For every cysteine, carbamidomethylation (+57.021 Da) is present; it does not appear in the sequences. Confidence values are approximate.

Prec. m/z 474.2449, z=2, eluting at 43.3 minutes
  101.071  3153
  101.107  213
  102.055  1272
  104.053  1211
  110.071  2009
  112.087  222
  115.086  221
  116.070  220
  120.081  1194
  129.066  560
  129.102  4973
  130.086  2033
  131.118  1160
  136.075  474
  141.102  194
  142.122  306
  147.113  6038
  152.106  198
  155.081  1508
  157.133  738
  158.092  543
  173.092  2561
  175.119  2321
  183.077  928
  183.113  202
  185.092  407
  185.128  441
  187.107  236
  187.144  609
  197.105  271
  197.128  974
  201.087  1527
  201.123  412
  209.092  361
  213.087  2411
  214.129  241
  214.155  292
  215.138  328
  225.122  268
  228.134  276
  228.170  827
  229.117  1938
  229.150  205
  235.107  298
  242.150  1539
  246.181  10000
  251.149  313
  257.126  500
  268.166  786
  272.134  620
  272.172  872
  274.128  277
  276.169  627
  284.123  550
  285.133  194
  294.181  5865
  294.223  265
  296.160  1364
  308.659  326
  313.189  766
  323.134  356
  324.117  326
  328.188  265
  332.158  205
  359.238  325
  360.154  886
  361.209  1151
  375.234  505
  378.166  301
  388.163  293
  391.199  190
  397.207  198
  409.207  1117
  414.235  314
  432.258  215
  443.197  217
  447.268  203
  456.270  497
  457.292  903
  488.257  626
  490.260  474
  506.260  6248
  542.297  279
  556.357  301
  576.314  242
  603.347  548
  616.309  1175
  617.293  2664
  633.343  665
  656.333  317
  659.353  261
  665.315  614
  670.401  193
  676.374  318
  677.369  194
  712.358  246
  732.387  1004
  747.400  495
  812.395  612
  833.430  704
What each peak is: 147.113 = y_1+ +K, 294.181 = y_2+ +F, 409.207 = y_3+ +D, 506.260 = y_4+ +P, 747.400 = y_6+ +LQ, 201.087 = b_2+ +EA, 129.102 = y_1-H2O+, 130.086 = y_1-NH3+, 276.169 = y_2-H2O+, 391.199 = y_3-H2O+, 616.309 = y_5-H2O+, 617.293 = y_5-NH3+, 308.659 = y_5-H2O++, 183.077 = b_2-H2O+, 296.160 = b_3-H2O+, 102.055 = a_1+, 173.092 = a_2+, 313.189 = internal ALQ, 360.154 = internal PDF, 101.071 = imm Q, 101.107 = imm K, 120.081 = imm F
Candidate sequences:
- EALQPDFK: 0.98
Modified residues: none
Molecular formula: C43H66N10O14
Theoretical neutral mass: 946.4760 Da
Intensity explained: 46%
Bonds covered: 5 of 7
Protein: Serine hydroxymethyltransferase (glyA, Q1LJX3)
Position in protein: 369-376
Residues whose order the peaks leave open: E1-A2, L3-Q4

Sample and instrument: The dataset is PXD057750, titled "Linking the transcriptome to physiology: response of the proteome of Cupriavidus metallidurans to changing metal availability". The analysed material came from Cupriavidus metallidurans CH34. Experimental condition: medium: Tris-buffered mineral salt medium with sodium gluconate. The protease used was trypsin. The peptide ions were fragmented by HCD; the mass spectrometer was Orbitrap Exploris 480.